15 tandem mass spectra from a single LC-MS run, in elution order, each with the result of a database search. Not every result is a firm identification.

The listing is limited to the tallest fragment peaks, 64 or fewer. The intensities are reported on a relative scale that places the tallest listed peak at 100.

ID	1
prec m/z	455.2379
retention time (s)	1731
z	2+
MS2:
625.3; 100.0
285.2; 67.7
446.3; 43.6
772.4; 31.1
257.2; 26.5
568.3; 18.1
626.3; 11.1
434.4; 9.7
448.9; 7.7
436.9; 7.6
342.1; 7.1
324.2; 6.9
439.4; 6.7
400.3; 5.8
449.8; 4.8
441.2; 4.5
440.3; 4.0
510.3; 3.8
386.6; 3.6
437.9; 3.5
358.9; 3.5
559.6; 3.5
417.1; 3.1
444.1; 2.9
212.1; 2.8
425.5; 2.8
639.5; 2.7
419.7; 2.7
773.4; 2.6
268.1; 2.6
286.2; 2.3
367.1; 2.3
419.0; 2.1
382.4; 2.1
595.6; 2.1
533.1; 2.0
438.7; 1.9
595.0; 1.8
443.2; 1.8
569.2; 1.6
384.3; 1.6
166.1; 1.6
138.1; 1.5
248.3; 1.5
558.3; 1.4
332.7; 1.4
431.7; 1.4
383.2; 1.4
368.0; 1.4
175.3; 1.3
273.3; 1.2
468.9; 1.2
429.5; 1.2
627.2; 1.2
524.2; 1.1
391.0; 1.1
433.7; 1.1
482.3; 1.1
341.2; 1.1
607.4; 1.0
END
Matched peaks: y4 (400.3), y6 (568.3), y7 (625.3), y8 (772.4), b2 (285.2), b3 (342.1), b5 (510.3), b3-H2O (324.2), a2 (257.2), precursor-H2O++ (446.3), y6 isotope (569.2), y7 isotope (626.3), y8 isotope (773.4)
Potential peptides: {"HFGPAPGAR": "99%"}
Modified residues: none
Monoisotopic mass: 908.4617 Da
Precursor error: -0.5 ppm

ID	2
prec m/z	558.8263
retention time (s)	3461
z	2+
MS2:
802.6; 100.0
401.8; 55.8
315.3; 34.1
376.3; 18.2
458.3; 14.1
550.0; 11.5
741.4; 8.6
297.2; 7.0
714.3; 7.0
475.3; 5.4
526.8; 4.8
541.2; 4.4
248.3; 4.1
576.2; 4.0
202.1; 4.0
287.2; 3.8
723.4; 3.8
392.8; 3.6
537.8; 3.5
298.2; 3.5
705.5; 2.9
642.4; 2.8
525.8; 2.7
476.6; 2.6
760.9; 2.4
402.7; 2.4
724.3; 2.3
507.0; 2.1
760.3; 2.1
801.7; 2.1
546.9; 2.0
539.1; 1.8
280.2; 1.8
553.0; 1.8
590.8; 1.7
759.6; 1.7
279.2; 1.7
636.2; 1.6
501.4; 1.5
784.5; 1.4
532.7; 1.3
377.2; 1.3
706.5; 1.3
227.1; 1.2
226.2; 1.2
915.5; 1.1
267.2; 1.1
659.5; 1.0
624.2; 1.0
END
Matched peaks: y1 (376.3), y2 (475.3), y4 (705.5), y5 (802.6), y5++ (401.8), b2 (202.1), b3 (315.3), b5 (541.2), b6 (642.4), b7 (741.4), b3-H2O (297.2), b7-H2O (723.4), a3 (287.2), y2-NH3 or y6++ (458.3), precursor-H2O++ (550.0), y1 isotope (377.2), y4 isotope (706.5)
Potential peptides: {"NSLPETVK[TMT6plex]": "99%"}
Modified residues: a TMT 6/10/11-plex tag on K8
Monoisotopic mass: 1115.6389 Da
Precursor error: -0.8 ppm

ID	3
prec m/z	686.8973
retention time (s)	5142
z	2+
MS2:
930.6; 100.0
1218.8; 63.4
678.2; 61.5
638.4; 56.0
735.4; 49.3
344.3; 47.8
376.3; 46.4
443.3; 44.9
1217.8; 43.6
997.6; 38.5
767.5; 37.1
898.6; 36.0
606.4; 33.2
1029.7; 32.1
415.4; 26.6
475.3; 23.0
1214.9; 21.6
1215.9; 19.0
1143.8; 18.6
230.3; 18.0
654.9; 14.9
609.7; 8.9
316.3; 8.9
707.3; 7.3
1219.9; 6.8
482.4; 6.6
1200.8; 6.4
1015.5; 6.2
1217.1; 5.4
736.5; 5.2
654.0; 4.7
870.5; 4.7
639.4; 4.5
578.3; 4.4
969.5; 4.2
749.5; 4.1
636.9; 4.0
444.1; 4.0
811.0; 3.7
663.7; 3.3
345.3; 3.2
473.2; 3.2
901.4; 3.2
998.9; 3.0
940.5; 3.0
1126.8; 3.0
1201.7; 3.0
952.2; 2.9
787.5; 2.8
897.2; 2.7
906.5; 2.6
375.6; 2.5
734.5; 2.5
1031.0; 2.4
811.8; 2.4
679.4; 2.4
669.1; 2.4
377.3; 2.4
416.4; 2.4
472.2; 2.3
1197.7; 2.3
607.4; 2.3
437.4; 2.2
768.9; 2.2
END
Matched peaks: y1 (376.3), y2 (475.3), y3 (638.4), y4 (767.5), y5 (930.6), y6 (1029.7), b1 (344.3), b2 (443.3), b3 (606.4), b4 (735.4), b5 (898.6), b6 (997.6), a1 (316.3), a2 (415.4), a3 (578.3), a5 (870.5), a6 (969.5), precursor-H2O++ (678.2), y1 isotope (377.3), b2 isotope (444.1), b3 isotope (607.4), y3 isotope (639.4), b4 isotope (736.5)
Potential peptides: {"[TMT6plex]-NVYQ[Deamidated]YVK[TMT6plex]": "99%"}
Modified residues: a TMT 6/10/11-plex tag on the N-terminus, deamidation on Q4 and a TMT 6/10/11-plex tag on K7
Monoisotopic mass: 1371.7804 Da
Precursor error: -0.3 ppm

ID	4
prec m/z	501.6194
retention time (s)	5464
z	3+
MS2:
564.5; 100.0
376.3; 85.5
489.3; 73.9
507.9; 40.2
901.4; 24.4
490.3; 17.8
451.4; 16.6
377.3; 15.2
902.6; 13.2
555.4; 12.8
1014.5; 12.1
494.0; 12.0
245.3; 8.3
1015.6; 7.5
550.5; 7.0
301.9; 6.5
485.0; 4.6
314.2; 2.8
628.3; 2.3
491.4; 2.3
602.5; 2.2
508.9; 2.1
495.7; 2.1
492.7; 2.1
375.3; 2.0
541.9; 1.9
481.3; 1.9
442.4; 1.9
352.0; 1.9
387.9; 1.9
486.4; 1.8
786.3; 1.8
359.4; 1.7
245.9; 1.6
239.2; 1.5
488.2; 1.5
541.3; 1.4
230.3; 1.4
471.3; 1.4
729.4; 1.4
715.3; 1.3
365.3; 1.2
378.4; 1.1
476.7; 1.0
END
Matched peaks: y1 (376.3), y2 (489.3), y2++ (245.3), y3 (602.5), y3++ (301.9), b5 (628.3), b6 (729.4), b8 (901.4), b8++ (451.4), b9 (1014.5), b9++ (507.9), b10++ (564.5), b10-H2O++ (555.4), precursor-H2O+++ (495.7), y1 isotope (377.3), y2 isotope (490.3), b9 isotope (1015.6)
Potential peptides: {"THLEFTGDILK[TMT6plex]": "99%"}
Modified residues: a TMT 6/10/11-plex tag on K11
Monoisotopic mass: 1501.8343 Da
Precursor error: +1.4 ppm

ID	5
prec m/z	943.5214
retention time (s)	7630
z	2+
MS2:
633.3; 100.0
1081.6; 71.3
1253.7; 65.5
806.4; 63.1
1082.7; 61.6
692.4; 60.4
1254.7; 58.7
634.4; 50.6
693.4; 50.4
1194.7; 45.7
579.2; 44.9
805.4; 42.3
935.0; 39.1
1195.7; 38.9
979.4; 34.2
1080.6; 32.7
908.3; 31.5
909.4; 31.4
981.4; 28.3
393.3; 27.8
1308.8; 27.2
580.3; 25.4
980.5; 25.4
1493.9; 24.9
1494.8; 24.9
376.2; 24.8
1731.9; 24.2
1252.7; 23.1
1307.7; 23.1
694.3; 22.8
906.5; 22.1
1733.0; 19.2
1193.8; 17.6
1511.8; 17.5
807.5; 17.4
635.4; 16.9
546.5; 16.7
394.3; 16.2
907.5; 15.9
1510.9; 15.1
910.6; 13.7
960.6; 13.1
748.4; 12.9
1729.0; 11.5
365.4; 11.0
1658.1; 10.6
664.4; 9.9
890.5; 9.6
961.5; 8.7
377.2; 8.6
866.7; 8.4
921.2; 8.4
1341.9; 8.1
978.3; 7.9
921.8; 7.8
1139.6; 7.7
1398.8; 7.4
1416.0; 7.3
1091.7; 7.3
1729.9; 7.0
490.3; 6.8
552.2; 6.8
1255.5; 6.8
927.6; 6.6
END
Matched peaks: y1 (376.2), y3 (546.5), y4 (633.3), y5 (748.4), y6 (908.3), y7 (979.4), y7++ (490.3), y8 (1080.6), y9 (1193.8), b1 (393.3), b2 (579.2), b3 (692.4), b4 (805.4), b5 (906.5), b8 (1252.7), a3 (664.4), precursor-NH3++ (935.0), y1 isotope (377.2), y4 isotope (634.4), b5 isotope (907.5), y7 isotope (980.5)
Potential peptides: {"[TMT6plex]-YWLITAC[Carbamidomethyl]DSGIK[TMT6plex] with an M+1 precursor": "99%"}
Modified residues: a TMT 6/10/11-plex tag on the N-terminus, carbamidomethylation on C7 and a TMT 6/10/11-plex tag on K12
Monoisotopic mass: 1884.0221 Da

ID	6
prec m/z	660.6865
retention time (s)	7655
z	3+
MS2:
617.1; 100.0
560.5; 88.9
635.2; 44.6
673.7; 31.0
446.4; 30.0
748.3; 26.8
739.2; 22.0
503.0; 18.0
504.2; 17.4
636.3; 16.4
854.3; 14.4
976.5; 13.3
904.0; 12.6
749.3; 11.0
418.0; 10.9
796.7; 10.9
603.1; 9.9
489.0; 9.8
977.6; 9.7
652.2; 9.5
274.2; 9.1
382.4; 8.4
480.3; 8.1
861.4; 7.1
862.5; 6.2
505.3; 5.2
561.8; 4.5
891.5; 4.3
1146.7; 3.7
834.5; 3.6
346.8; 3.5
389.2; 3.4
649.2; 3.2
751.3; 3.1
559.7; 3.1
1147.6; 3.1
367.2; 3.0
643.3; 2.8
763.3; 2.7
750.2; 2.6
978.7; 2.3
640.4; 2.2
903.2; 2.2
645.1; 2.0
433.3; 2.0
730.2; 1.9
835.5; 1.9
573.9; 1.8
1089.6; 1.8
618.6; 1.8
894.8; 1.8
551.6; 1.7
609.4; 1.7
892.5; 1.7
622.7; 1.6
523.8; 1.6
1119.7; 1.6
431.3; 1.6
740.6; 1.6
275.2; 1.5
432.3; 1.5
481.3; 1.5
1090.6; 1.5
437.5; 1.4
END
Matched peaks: y2 (274.2), y3 (389.2), y4 (504.2), y5 (635.2), y6 (748.3), y7 (861.4), y8 (976.5), y8++ (489.0), y10 (1146.7), y12++ (645.1), y14++ (751.3), b1 (367.2), b2 (480.3), b4++ (346.8), b5 (763.3), b5++ (382.4), b6 (834.5), b6++ (418.0), b7 (891.5), b7++ (446.4), b8++ (503.0), b9++ (560.5), b10++ (617.1), b11++ (673.7), b12++ (739.2), b13++ (796.7), b14++ (854.3), b2 isotope (481.3), y4 isotope (505.3), y5 isotope (636.3), y6 isotope (749.3), b6 isotope (835.5), b7 isotope (892.5), y8 isotope (977.6), y10 isotope (1147.6)
Potential peptides: {"[TMT6plex]-HIPDAAGLDLLMDN[Deamidated]VR": "98%"}
Modified residues: a TMT 6/10/11-plex tag on the N-terminus and deamidation on N14
Monoisotopic mass: 1979.0349 Da
Precursor error: +1.4 ppm

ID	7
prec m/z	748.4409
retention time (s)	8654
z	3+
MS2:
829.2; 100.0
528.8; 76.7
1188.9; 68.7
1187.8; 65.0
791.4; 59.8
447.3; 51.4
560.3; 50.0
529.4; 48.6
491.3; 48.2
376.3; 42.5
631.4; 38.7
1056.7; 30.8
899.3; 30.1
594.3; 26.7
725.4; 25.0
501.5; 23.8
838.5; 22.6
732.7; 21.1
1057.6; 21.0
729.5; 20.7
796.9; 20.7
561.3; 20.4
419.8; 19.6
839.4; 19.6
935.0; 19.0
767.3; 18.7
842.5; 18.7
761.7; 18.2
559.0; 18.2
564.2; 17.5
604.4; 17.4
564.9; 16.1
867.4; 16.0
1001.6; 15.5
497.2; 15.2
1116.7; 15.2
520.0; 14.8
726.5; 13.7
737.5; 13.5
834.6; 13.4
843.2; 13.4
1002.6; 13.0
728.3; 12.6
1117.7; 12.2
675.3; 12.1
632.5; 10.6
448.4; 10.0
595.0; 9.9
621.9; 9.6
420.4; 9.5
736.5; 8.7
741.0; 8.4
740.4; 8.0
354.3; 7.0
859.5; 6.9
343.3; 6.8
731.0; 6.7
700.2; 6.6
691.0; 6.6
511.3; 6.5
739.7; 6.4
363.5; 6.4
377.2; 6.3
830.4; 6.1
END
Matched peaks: y1 (376.3), y2 (447.3), y3 (560.3), y4 (631.4), y8 (1056.7), y8++ (528.8), y9++ (564.2), y10++ (621.9), y14++ (867.4), b1 (343.3), b3 (511.3), b5 (725.4), b5++ (363.5), b6 (838.5), b7 (1001.6), b8 (1116.7), b8++ (559.0), b9 (1187.8), b11++ (700.2), b14++ (842.5), b15++ (899.3), b16++ (935.0), y5-NH3 (729.5), b11-H2O++ (691.0), b12-H2O++ (740.4), b9++ or b4-H2O (594.3), y1 isotope (377.2), y2 isotope (448.4), y3 isotope (561.3), y4 isotope (632.5), b5 isotope (726.5), y8 isotope (1057.6), b8 isotope (1117.7)
Potential peptides: {"[TMT6plex]-LPATLLYDAPNVN[Deamidated]ALAK[TMT6plex]": "55%", "[TMT6plex]-LPATLLYDAPN[Deamidated]VNALAK[TMT6plex]": "40%"}
The fragments leave the site open.

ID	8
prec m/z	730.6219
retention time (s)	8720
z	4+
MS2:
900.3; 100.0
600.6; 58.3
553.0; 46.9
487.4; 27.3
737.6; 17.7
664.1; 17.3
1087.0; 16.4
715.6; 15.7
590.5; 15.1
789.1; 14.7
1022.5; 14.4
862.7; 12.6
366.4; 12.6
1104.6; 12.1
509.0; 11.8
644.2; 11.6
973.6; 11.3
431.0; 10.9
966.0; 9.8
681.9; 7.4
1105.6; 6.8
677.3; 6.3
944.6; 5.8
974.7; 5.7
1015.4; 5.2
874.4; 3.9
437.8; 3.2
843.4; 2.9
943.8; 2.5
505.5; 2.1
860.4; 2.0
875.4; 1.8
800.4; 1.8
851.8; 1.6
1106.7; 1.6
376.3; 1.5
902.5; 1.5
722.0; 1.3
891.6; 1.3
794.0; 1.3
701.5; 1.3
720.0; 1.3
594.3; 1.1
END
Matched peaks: y2 (505.5), y4++ (366.4), y5++ (431.0), y6++ (509.0), y7++ (590.5), y8++ (664.1), y9++ (737.6), y12++ (900.3), y12+++ (600.6), b5 (874.4), b5++ (437.8), y5-NH3 (843.4), b6++ or y2-H2O (487.4), b6 or y13++ (973.6), b5 isotope (875.4)
Potential peptides: {"[TMT6plex]-AEEWEVM[Oxidation]PDLFFYREPEEK[TMT6plex] with an M+1 precursor": "90%"}
Modified residues: a TMT 6/10/11-plex tag on the N-terminus, oxidation on M7 and a TMT 6/10/11-plex tag on K19
Monoisotopic mass: 2917.4250 Da

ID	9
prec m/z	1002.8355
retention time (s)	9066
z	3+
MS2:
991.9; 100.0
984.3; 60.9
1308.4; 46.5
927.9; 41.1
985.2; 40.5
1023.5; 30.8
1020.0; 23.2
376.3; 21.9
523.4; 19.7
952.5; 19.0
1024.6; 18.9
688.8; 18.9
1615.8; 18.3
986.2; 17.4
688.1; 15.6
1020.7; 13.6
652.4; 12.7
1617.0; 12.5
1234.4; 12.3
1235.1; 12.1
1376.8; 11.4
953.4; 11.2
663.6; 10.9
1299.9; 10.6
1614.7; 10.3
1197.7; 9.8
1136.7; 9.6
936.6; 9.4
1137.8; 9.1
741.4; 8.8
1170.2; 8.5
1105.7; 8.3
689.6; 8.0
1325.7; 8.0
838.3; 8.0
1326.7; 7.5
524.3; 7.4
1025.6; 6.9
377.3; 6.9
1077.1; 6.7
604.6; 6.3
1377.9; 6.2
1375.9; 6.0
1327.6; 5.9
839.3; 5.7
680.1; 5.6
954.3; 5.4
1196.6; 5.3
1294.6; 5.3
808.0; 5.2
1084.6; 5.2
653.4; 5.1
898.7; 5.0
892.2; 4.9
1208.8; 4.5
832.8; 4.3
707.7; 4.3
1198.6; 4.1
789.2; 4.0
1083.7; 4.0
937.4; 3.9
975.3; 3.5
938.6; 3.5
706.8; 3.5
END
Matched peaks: y1 (376.3), y2 (523.4), y3 (652.4), y7 (1024.6), y9 (1208.8), y11 (1376.8), y11++ (688.8), b6 (952.5), b16++ (991.9), y11-H2O++ (680.1), y1 isotope (377.3), y2 isotope (524.3), y3 isotope (653.4), b6 isotope (953.4), y7 isotope (1025.6), y11 isotope (1377.9)
Potential peptides: {"[TMT6plex]-NQM[Oxidation]ADFFIESSDPAAIAN[Deamidated]GEEFK[TMT6plex]": "40%", "[TMT6plex]-NQMADFFIESSDP[Oxidation]AAIANGEEFK[TMT6plex] with an M+1 precursor": "25%", "[TMT6plex]-NQM[Oxidation]ADFFIESSDPAAIANGEEFK[TMT6plex] with an M+1 precursor": "20%", "other": "15%"}

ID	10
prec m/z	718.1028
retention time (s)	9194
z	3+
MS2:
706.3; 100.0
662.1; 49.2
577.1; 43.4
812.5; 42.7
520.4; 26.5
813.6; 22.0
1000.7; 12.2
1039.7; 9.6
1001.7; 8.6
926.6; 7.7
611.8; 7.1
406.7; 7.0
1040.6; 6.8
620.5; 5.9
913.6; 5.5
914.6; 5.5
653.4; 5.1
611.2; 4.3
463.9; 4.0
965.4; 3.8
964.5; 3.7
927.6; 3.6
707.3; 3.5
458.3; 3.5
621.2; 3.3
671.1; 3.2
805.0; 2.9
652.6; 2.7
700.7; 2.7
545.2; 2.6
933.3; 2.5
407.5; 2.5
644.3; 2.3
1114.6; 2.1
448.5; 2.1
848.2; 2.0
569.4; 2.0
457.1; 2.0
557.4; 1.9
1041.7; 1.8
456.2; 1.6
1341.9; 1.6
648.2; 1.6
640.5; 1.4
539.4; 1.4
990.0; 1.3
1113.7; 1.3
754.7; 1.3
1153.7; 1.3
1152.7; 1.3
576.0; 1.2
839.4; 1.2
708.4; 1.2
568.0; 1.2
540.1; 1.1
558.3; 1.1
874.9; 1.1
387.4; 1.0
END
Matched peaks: y4 (458.3), y5 (545.2), y6 (644.3), y8 (812.5), y8++ (406.7), y9 (913.6), y10 (1000.7), y11 (1113.7), b7 (926.6), b8 (1039.7), b8++ (520.4), b9 (1152.7), b9++ (577.1), b10++ (620.5), b11++ (671.1), b15++ (848.2), b17++ (933.3), b11-H2O++ (662.1), y8 isotope (813.6), b7 isotope (927.6), y10 isotope (1001.7), b8 isotope (1040.6)
Potential peptides: {"[TMT6plex]-LLIGQN[Deamidated]GLLSTPAVSAVIR": "85%", "[TMT6plex]-LLIGQ[Deamidated]NGLLSTPAVSAVIR": "10%"}
The fragments leave the site open.
Modified residues: a TMT 6/10/11-plex tag on the N-terminus and deamidation on N6
Monoisotopic mass: 2151.2830 Da
Precursor error: +1.7 ppm

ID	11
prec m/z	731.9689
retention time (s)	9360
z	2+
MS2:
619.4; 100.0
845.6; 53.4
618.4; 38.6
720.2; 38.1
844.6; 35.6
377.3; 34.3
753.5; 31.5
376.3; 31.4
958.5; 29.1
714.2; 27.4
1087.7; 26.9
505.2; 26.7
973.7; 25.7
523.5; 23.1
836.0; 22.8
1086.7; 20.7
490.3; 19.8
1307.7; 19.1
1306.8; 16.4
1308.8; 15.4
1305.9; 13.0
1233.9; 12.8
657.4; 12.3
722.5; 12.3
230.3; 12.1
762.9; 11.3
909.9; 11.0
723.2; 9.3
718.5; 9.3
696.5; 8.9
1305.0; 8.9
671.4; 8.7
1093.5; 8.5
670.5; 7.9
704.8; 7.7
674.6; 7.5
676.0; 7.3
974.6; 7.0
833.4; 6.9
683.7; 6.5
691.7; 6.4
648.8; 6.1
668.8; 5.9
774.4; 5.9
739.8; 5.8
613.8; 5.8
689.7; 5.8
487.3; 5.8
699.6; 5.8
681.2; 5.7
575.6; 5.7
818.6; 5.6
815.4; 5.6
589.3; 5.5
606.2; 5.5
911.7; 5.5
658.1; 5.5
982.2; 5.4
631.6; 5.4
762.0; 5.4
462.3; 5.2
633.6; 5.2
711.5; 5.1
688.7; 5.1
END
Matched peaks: y1 (376.3), y2 (505.2), y3 (618.4), y5 (844.6), y6 (973.7), y7 (1086.7), b1 (377.3), b2 (490.3), b3 (619.4), b5 (845.6), b6 (958.5), b7 (1087.7), a2 (462.3), precursor-H2O++ (723.2), y6 isotope (974.6)
Potential peptides: {"[TMT6plex]-FLEILLQ[Deamidated]K[TMT6plex]": "99%"}
Modified residues: a TMT 6/10/11-plex tag on the N-terminus, deamidation on Q7 and a TMT 6/10/11-plex tag on K8
Monoisotopic mass: 1461.9212 Da
Precursor error: +1.4 ppm

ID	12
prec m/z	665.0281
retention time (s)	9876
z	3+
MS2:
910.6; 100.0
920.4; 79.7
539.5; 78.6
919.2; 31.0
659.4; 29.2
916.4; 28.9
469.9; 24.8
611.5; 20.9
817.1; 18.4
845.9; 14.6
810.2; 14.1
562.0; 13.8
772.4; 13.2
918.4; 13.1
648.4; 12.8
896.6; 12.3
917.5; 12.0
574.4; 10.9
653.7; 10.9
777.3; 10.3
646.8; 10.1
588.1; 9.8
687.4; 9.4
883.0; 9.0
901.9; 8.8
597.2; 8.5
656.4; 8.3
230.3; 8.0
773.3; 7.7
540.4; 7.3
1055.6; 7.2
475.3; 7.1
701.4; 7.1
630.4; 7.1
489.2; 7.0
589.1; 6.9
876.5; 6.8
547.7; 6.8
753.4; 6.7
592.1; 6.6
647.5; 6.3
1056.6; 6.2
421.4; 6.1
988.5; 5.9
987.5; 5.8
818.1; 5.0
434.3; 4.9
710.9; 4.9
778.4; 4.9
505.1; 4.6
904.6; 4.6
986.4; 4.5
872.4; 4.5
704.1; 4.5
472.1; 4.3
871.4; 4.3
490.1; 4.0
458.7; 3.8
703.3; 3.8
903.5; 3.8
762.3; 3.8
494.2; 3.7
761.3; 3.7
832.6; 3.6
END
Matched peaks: -
Potential peptides: not identified

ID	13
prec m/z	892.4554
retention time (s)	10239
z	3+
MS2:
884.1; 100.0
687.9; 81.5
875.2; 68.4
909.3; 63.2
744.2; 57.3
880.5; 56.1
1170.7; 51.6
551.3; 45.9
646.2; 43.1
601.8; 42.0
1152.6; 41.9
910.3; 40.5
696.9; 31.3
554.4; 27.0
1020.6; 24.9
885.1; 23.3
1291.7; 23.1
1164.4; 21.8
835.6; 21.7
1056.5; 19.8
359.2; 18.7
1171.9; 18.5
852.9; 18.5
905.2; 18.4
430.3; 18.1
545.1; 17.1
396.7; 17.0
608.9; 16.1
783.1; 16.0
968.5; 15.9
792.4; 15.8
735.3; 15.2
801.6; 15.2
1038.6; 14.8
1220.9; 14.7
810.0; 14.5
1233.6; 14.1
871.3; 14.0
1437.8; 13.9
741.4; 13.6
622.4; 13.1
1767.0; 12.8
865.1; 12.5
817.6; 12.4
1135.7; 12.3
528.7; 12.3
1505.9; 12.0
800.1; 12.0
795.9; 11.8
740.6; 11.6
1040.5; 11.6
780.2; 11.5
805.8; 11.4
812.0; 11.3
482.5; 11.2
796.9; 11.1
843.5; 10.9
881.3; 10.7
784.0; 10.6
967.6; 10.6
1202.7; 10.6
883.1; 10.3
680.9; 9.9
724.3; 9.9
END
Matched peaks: y5 (551.3), y6 (741.4), y8 (909.3), y9 (1056.5), y9++ (528.7), y10 (1170.7), b5 (792.4), b7 (1020.6), b10 (1291.7), b11++ (696.9), b12 (1505.9), b14 (1767.0), b14++ (884.1), y10-H2O (1152.6), b9-H2O (1202.7), b11-H2O++ (687.9), b13-H2O++ (801.6), b14-H2O++ (875.2), b19-H2O++ (1164.4), y8 isotope (910.3)
Potential peptides: {"[TMT6plex]-LAAC[Carbamidomethyl]FIDSLATLNM[Oxidation]PAW[Trp->Kynurenin]GYGVR": "90%"}
Modified residues: a TMT 6/10/11-plex tag on the N-terminus, carbamidomethylation on C4, oxidation on M14 and oxidation to kynurenine on W17
Monoisotopic mass: 2674.3450 Da
Precursor error: -0.2 ppm

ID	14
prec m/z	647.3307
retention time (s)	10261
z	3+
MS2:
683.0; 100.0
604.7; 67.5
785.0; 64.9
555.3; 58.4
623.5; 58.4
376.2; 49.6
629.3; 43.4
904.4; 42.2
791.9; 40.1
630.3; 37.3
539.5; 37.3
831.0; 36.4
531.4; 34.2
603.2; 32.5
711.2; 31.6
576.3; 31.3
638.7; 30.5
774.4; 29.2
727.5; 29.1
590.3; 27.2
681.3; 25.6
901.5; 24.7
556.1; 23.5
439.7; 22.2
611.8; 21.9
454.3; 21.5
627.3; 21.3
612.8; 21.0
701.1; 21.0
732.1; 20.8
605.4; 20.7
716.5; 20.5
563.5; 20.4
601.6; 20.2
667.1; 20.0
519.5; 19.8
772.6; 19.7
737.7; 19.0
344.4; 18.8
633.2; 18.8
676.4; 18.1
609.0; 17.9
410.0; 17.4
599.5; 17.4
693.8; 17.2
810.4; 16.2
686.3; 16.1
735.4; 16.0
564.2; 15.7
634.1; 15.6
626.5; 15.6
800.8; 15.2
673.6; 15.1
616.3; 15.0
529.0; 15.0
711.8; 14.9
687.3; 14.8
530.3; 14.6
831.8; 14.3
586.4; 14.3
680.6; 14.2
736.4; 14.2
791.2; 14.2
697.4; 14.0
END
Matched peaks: y8 (732.1), y9 (831.0), b5 (791.9), b8++ (555.3), b9++ (604.7), b10++ (633.2), b11++ (683.0), b12++ (711.2), b13++ (785.0), b16++ (904.4), y9 isotope (831.8)
Potential peptides: {"[TMT6plex]-DQGFDAVFVGVGFPAAN": "90%"}
Modified residues: a TMT 6/10/11-plex tag on the N-terminus
Monoisotopic mass: 1938.9679 Da
Precursor error: +1.2 ppm

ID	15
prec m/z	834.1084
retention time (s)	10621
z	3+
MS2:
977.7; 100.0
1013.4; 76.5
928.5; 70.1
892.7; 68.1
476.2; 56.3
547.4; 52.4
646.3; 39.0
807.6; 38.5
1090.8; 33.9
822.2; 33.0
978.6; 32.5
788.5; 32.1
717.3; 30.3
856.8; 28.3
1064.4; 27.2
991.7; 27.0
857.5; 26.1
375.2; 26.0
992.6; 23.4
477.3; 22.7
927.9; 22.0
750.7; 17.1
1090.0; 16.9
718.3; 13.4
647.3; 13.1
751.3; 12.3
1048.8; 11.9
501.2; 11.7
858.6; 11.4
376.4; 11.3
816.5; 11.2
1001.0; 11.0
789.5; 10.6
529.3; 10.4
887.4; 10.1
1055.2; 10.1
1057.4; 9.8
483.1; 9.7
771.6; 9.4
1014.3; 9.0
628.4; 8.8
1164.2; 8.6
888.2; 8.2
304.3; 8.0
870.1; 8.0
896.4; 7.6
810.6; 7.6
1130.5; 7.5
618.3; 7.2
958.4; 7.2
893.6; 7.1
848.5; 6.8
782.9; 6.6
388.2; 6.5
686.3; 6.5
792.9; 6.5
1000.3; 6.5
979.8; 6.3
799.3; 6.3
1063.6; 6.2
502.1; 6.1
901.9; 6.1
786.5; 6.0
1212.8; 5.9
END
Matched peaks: y3 (375.2), y4 (476.2), y5 (547.4), y6 (646.3), y7 (717.3), y8 (788.5), y9 (887.4), y20++ (1057.4), b4 (388.2), b5 (501.2), b9 (896.4), b11 (1130.5), b14++ (750.7), b15++ (807.6), b16++ (856.8), b17++ (892.7), b18++ (927.9), b19++ (977.7), b20++ (1013.4), b21++ (1063.6), y5-H2O (529.3), y19-H2O++ (991.7), b5-H2O (483.1), b22-H2O++ (1090.0), y4 isotope (477.3), y6 isotope (647.3), y7 isotope (718.3), y8 isotope (789.5)
Potential peptides: {"NDGTLPANIYAQLELVAAVATAER": "99%"}
Modified residues: none
Monoisotopic mass: 2499.2969 Da
Precursor error: +2.6 ppm

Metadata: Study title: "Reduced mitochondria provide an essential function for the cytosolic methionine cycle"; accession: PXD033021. Organism of origin: Paratrimastix pyriformis. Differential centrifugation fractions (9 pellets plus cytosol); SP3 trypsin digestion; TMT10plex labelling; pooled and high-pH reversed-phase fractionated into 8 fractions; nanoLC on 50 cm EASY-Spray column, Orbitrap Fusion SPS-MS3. Experimental condition: material: cells; tmt channels: differential centrifugation subcellular fractions (LOPIT). Cleavage enzyme: trypsin. Setup: Orbitrap Fusion, CID. Fragment tolerance: 0.5 m/z.